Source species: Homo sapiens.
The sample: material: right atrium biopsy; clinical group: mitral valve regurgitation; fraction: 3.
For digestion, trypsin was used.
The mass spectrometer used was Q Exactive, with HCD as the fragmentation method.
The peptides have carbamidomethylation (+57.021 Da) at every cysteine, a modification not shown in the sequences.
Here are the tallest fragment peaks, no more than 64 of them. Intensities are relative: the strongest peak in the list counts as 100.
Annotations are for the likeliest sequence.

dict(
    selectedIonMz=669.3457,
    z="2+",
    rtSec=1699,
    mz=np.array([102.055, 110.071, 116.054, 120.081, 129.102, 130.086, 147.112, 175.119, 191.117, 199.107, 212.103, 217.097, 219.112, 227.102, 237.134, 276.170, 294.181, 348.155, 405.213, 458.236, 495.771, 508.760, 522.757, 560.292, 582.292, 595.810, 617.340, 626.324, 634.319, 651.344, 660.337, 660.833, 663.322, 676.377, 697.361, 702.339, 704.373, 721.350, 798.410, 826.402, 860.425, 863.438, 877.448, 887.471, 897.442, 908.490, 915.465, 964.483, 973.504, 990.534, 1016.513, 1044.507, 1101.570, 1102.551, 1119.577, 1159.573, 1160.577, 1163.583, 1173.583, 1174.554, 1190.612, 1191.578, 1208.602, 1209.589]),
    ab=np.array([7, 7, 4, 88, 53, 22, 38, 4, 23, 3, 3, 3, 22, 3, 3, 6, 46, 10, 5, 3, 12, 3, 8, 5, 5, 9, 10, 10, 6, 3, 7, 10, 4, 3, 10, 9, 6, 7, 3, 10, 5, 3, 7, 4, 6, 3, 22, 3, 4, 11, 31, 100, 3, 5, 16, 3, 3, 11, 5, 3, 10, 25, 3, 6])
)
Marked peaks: {"147.112": "y1 +K", "294.181": "y2 +F", "634.319": "y5 +PNE", "721.350": "y6 +S", "877.448": "y7 +R", "990.534": "y8 +L", "495.771": "y8^2+", "1119.577": "y9 +E", "560.292": "y9^2+", "1190.612": "y10 +A", "595.810": "y10^2+", "219.112": "b2 +FA", "348.155": "b3 +E", "617.340": "b5 +LR", "704.373": "b6 +S", "915.465": "b8 +PN", "458.236": "b8^2+", "1044.507": "b9 +E", "522.757": "b9^2+", "1191.578": "b10 +F", "129.102": "y1-H2O", "130.086": "y1-NH3", "276.170": "y2-H2O", "405.213": "y3-H2O", "860.425": "y7-NH3", "973.504": "y8-NH3", "1101.570": "y9-H2O", "1102.551": "y9-NH3", "1174.554": "b10-NH3", "191.117": "a2", "676.377": "a6", "887.471": "a8", "1016.513": "a9", "1163.583": "a10", "660.337": "p-H2O^2+", "660.833": "p-NH3^2+", "212.103": "internal-PN", "102.055": "E immonium", "120.081": "F immonium"}
Proposed peptides:
- FAELRSPNEFK	99%
Elemental formula: C61H92N16O18; Monoisotopic mass: 1336.6776 Da; Explained intensity: 85%; Bonds covered: 9 of 10; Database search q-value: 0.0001; Protein's organism: Homo sapiens; Order not fixed by the main ion series: P7-N8